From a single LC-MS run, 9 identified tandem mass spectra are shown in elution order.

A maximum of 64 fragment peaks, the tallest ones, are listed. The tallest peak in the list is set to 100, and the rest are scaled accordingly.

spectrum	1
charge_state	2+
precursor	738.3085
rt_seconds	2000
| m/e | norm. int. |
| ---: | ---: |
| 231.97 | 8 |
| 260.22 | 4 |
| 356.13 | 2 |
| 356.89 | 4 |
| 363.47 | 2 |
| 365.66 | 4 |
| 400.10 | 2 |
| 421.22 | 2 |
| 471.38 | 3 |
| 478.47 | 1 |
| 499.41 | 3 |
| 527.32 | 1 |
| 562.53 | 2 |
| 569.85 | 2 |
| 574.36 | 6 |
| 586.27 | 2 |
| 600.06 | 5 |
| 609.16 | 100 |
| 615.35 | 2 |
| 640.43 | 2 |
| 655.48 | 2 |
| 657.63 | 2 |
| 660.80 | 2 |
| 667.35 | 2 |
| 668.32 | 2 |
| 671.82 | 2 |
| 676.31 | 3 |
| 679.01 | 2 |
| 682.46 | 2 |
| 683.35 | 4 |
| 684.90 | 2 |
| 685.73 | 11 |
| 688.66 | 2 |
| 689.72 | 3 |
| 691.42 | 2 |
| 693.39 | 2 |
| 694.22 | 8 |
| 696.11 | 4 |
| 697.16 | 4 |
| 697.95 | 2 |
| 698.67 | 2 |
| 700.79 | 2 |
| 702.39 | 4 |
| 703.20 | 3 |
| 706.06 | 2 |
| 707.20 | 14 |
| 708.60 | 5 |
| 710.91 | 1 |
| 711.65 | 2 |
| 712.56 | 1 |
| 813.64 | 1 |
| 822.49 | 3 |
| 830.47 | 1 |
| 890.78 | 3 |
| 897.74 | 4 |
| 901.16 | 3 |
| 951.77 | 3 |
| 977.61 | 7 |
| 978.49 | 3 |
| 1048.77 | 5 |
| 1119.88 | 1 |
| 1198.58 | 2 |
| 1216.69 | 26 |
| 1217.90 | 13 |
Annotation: b2 (260.22); a5 (471.38); b5 (499.41); y10^2 (609.16); y4-H2O (615.35); y7 (977.61); y7 isotope (978.49); y8 (1048.77); y10 (1216.69)
Matches:
#1 C(cam)VPAASC(cam)PC(cam)YYK (90%)
Modified residues: carbamidomethylation on C1, carbamidomethylation on C7 and carbamidomethylation on C9; Chemical formula: C63H94N16O19S3; Calculated monoisotopic mass: 1474.6043 Da; Source protein: VWFD domain-containing protein (MUC5ACL, A0A8V0ZTK4); Residues whose order the peaks leave open: C1-V2, P3-A4, S6-K12

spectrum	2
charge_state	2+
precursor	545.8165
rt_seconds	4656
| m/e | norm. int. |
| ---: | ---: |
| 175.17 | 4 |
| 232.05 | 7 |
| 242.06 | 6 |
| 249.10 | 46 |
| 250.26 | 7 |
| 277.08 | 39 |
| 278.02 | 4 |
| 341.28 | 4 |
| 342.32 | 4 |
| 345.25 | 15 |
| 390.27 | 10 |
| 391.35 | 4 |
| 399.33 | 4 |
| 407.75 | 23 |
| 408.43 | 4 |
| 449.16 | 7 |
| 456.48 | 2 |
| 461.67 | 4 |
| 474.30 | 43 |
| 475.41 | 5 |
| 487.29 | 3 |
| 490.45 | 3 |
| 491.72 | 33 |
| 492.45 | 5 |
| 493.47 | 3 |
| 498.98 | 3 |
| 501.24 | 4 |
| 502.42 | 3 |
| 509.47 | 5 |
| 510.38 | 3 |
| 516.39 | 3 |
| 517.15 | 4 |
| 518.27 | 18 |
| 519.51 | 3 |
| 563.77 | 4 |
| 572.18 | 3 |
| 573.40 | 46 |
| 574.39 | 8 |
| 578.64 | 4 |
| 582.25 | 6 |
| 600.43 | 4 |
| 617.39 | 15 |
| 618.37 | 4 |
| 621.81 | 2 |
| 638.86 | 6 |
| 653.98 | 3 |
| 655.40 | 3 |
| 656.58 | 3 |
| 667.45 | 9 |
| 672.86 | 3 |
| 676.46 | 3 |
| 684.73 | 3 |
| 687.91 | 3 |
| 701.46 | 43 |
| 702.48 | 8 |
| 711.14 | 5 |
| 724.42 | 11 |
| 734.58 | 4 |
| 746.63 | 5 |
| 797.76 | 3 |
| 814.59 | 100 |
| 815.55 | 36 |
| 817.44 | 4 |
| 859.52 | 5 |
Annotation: y1 (175.17); a2 (249.10); b2 (277.08); y3 (345.25); b3 (390.27); y7^2 (407.75); y4 (474.30); y4 isotope (475.41); b4-NH3 (501.24); b4 (518.27); y5 (573.40); y5 isotope (574.39); b5-NH3 (600.43); b5 (617.39); b5 isotope (618.37); y6 (701.46); y6 isotope (702.48); y7 (814.59); y7 isotope (815.55); b7 (859.52)
Matches:
#1 YILQVEIGR (99%)
Modified residues: none; Chemical formula: C50H83N13O14; Calculated monoisotopic mass: 1089.6182 Da; Residues whose order the peaks leave open: Y1-I2

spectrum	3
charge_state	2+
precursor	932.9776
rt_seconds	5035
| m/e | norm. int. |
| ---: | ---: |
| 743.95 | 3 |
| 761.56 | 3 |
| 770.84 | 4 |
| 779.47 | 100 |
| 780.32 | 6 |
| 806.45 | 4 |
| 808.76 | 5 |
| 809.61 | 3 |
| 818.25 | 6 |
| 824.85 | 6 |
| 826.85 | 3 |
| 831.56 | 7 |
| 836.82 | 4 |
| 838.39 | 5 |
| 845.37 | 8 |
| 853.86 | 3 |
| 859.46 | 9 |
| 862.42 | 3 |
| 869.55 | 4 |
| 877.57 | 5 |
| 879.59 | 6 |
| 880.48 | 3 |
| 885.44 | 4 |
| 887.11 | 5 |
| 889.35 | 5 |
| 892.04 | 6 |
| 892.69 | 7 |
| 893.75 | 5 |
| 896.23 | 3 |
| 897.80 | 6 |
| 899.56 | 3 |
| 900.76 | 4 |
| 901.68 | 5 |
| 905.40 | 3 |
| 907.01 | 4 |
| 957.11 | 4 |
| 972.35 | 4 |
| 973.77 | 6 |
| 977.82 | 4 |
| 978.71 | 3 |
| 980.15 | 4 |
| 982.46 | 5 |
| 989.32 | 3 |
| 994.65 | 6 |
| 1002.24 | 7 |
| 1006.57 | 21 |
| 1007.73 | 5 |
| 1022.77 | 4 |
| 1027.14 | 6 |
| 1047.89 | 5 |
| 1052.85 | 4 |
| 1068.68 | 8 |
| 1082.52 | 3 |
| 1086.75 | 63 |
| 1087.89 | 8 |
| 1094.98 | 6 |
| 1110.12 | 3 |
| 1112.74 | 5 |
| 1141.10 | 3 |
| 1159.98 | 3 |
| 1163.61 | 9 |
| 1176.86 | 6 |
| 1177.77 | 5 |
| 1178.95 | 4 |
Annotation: y6 (779.47); y6 isotope (780.32); b8 (859.46); y7 (892.69); y8 (1006.57); y8 isotope (1007.73); b10 (1086.75); b10 isotope (1087.89)
Matches:
#1 LVIESM(ox)GINIPSQEYR (90%)
Modified residues: oxidation on M6; Chemical formula: C81H133N21O27S; Calculated monoisotopic mass: 1863.9400 Da; Source protein: Apolipoprotein B (APOB, A0A8V0XV56); Residues whose order the peaks leave open: L1-I8, P11-R16

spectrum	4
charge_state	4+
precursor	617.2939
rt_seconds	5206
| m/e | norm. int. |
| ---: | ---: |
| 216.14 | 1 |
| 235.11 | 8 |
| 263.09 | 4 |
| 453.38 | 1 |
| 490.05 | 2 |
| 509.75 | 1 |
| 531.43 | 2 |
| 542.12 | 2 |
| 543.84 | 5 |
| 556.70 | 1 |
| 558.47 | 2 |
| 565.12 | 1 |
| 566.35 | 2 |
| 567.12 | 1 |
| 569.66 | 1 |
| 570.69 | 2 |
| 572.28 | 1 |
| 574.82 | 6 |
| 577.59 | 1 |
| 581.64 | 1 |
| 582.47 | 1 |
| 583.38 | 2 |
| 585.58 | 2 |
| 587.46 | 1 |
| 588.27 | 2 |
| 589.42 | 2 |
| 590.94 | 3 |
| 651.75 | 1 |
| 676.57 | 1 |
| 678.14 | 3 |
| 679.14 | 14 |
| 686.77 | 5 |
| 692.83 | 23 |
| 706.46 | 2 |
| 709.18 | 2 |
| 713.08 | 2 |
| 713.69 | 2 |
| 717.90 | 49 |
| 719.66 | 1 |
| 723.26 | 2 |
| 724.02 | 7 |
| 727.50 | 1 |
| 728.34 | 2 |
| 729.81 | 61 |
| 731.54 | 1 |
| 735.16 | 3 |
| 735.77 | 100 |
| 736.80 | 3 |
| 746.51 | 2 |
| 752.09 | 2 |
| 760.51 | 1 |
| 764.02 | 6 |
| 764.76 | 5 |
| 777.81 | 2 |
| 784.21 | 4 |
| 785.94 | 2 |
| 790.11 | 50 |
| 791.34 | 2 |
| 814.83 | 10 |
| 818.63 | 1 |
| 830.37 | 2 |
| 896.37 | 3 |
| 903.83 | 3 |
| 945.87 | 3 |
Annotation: a2 (235.11); b2 (263.09); y9^2 (679.14); b12^2 (692.83); y10^2 or y17^3 (735.77); y11^2 (764.02); y18^3 (790.11); y12^2 (814.83); y6 (896.37)
Matches:
#1 VYEGKVYTGLC(cam)NWYEKWDR (99%)
Modified residues: carbamidomethylation on C11; Chemical formula: C114H160N28O32S; Calculated monoisotopic mass: 2465.1474 Da; Source protein: Metalloproteinase inhibitor 3 (TIMP3, P26652); Residues whose order the peaks leave open: E3-Y7, G9-L10, C11-N12, Y14-R19

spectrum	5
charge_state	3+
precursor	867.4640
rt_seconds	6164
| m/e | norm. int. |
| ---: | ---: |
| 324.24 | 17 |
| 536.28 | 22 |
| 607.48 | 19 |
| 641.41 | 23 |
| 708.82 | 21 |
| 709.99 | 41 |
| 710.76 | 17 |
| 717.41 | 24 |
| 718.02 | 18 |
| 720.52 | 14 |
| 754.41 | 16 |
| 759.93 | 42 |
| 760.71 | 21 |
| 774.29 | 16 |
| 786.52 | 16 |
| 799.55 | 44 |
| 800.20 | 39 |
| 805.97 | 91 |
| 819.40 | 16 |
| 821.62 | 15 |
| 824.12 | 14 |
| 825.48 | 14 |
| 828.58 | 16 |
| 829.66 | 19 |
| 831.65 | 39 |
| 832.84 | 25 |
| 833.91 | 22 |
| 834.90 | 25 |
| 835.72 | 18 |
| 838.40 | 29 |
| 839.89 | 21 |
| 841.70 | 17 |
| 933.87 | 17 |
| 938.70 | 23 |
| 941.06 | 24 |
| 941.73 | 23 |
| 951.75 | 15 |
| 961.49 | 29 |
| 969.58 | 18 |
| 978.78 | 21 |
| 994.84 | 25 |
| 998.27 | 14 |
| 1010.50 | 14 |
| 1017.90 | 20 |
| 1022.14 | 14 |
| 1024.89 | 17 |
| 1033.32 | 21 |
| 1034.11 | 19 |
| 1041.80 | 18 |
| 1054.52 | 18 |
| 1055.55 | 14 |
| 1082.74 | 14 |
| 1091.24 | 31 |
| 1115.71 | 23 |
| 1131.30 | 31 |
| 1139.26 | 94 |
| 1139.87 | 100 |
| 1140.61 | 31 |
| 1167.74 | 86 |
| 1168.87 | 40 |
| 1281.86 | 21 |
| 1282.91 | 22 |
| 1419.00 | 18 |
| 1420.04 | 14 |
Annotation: b3 (324.24); y5 or y11^2 (641.41); y12^2 (709.99); b12^2 (717.41); y6 (754.41); y19^3 (759.93); y13^2 (774.29); b7 (828.58); b8 (941.73); y8 (969.58); b9 (1054.52); b9 isotope (1055.55); y19^2 (1139.26); y10 (1167.74); y10 isotope (1168.87); y11 (1281.86); y11 isotope (1282.91)
Matches:
#1 ADHPFLFLIKHNPTNTIVYFGR (99%)
Modified residues: none; Chemical formula: C124H182N32O30; Calculated monoisotopic mass: 2599.3700 Da; Residues whose order the peaks leave open: A1-H3, P4-F7, P13-T14, N15-T16, I17-R22

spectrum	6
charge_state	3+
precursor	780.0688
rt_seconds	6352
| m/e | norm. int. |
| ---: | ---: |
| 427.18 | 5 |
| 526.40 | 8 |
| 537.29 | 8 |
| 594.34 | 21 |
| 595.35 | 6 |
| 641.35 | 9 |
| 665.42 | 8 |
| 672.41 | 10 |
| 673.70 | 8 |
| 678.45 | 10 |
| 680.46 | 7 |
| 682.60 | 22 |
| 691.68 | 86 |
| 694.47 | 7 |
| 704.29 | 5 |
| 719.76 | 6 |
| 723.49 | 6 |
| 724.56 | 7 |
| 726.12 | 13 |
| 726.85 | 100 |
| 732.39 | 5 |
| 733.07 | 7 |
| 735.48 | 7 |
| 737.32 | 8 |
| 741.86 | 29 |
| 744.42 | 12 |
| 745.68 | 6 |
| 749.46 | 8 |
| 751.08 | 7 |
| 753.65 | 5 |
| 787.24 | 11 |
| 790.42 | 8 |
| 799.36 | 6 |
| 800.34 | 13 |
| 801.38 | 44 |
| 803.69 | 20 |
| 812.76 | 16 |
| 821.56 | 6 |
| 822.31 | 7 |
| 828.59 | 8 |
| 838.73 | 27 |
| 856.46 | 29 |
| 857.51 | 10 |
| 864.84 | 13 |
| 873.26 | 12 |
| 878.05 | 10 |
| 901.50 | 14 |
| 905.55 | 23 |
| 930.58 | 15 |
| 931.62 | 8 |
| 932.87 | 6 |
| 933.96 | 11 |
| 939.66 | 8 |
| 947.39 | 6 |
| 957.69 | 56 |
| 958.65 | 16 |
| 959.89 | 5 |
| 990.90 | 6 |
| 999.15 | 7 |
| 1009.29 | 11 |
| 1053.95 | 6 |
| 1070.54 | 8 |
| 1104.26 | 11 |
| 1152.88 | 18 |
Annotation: b5-NH3 (526.40); y4 (537.29); y5 (594.34); y5 isotope (595.35); b6-NH3 (641.35); y12^2 (691.68); y6-H2O (723.49); b14^2 (741.86); y7 (856.46); y7 isotope (857.51); b16^2 (873.26); b17^2 (901.50); b9-H2O (939.66); b9 (957.69); b9 isotope (958.65); b19^2 (1009.29); y9 (1070.54)
Matches:
#1 KILTSDVSIPDVDVDFGTNFR (90%)
Modified residues: none; Chemical formula: C104H164N26O35; Calculated monoisotopic mass: 2337.1852 Da; Source protein: Apolipoprotein B (APOB, A0A8V0XV56); Residues whose order the peaks leave open: K1-I9, P10-V12, D13-V14, D15-F16, T18-N19, F20-R21

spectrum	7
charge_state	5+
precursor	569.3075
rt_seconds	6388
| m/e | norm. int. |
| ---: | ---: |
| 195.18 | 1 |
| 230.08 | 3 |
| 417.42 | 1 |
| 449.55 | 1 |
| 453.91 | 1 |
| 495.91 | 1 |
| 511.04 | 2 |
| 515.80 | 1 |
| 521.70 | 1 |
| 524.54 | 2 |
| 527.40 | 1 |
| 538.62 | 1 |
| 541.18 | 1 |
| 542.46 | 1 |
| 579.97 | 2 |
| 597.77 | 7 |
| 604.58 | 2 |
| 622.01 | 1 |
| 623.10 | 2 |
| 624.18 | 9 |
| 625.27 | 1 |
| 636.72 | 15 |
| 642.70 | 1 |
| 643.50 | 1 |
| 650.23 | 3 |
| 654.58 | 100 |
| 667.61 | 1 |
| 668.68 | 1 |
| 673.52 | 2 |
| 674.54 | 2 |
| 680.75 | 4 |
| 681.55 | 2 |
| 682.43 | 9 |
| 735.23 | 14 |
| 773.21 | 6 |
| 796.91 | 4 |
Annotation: b2 (230.08); y10^2 or b7-NH3 (624.18); y5-NH3 (650.23)
Matches:
#1 TQAGVAIYLDKLSHVSETYVLHLER (90%)
Modified residues: none; Chemical formula: C128H204N34O39; Calculated monoisotopic mass: 2841.5025 Da; Source protein: Alpha-2-macroglobulin like 1 (A2ML1, A0A8V0ZQ48); Residues whose order the peaks leave open: T1-Q2, A3-R25

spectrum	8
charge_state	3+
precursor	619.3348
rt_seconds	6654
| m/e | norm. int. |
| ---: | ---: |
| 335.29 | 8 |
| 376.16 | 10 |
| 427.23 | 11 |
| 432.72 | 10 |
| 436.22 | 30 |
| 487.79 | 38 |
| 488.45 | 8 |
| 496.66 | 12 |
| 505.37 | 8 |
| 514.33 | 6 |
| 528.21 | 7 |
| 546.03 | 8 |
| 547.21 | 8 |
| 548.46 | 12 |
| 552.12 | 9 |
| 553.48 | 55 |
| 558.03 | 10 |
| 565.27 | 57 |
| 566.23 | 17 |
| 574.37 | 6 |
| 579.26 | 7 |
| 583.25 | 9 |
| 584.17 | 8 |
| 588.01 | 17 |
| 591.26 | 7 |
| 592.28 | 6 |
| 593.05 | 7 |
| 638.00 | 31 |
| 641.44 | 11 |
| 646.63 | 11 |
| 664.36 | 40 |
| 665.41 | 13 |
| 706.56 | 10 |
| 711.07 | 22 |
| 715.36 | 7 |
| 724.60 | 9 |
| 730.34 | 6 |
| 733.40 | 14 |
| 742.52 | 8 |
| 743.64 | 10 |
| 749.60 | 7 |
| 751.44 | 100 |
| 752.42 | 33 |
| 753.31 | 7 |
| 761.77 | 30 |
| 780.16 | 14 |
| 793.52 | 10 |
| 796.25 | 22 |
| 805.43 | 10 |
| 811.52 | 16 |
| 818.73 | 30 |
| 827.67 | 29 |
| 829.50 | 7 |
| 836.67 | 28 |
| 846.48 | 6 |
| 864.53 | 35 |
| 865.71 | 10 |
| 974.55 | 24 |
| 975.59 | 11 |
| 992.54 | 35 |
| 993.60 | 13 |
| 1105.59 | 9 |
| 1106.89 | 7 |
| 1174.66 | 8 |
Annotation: y3 (335.29); y7^2 (376.16); b4 (427.23); y8^2 (432.72); y4 (436.22); b9-H2O^2 (487.79); b9^2 (496.66); y9-H2O^2 (505.37); y9^2 (514.33); b5 (528.21); b10^2 (553.48); y10^2 (558.03); y5 (565.27); y5 isotope (566.23); b11-H2O^2 (588.01); b6 (641.44); b12^2 (646.63); y6 (664.36); y6 isotope (665.41); y13-H2O^2 (706.56); b13^2 (711.07); y13^2 (715.36); y7-H2O (733.40); b7 (742.52); y7 (751.44); y7 isotope (752.42); y14^2 (780.16); b8-H2O (811.52); b8 (829.50); y15^2 (836.67); y8 (864.53); y8 isotope (865.71); b9-H2O (974.55); b9-H2O isotope (975.59); b9 (992.54); b9 isotope (993.60); b10 (1105.59); b11-H2O (1174.66)
Matches:
#1 LALETLTSYLSVETSTK (99%)
Modified residues: none; Chemical formula: C82H138N18O30; Calculated monoisotopic mass: 1854.9826 Da; Source protein: Apolipoprotein B (APOB, A0A8V0XV56); Residues whose order the peaks leave open: L1-A2, S15-K17

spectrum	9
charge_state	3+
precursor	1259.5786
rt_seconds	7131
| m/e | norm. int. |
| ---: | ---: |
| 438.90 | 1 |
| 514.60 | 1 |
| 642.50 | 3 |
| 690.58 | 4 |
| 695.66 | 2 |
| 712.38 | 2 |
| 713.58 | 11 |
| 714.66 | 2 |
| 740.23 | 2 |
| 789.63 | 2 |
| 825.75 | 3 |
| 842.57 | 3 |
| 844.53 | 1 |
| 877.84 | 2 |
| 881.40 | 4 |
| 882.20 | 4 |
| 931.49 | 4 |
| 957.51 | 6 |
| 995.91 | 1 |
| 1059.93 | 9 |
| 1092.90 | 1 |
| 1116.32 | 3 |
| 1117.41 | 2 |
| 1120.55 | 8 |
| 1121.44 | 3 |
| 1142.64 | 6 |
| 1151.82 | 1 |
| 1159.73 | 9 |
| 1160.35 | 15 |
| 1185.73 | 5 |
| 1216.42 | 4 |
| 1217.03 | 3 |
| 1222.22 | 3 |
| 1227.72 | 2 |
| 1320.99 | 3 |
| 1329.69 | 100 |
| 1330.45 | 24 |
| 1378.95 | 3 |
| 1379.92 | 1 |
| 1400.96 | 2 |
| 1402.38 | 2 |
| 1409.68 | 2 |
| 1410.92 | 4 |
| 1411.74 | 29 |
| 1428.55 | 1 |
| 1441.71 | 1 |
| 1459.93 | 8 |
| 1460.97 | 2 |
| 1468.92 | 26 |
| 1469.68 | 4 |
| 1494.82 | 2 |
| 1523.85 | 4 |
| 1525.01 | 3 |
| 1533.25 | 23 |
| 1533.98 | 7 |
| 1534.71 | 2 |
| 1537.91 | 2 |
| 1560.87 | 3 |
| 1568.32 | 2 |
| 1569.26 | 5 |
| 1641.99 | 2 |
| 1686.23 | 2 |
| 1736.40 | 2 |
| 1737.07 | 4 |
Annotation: b5 (642.50); b6 (713.58); b6 isotope (714.66); b7 (842.57); b8 (957.51); y18^2 (1059.93); y19^2 (1116.32); b9 (1120.55); b9 isotope (1121.44); y20^2 (1159.73); y21^2 (1216.42); y11 (1378.95); y11 isotope (1379.92); y24^2 (1410.92); y26-H2O^2 (1523.85); b14-H2O (1641.99)
Matches:
#1 (pyro)-QIEC(cam)QAEDYPEISIEQVGQVVQC(cam)DVHYGLVC(cam)K (90%)
Modified residues: cyclisation to pyroglutamate on the N-terminus, carbamidomethylation on C4, carbamidomethylation on C23 and carbamidomethylation on C31; Chemical formula: C162H250N42O56S3; Calculated monoisotopic mass: 3775.7168 Da; Source protein: VWFD domain-containing protein (MUC5ACL, A0A8V0ZTK4); Residues whose order the peaks leave open: Q1-Q5, P10-E11, E15-V21, Q22-K32

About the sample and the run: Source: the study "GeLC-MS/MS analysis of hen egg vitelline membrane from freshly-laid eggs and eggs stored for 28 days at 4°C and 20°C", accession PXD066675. Taxon: Gallus gallus. Conditions of this sample: strain: Lohmann Tradition laying hens; material: egg vitelline membrane; time: 0 days (freshly laid); treatment: none (freshly laid). The protease used was trypsin. Source instrument: LTQ Orbitrap Velos. The fragment scans are low resolution (about ±0.5 m/z).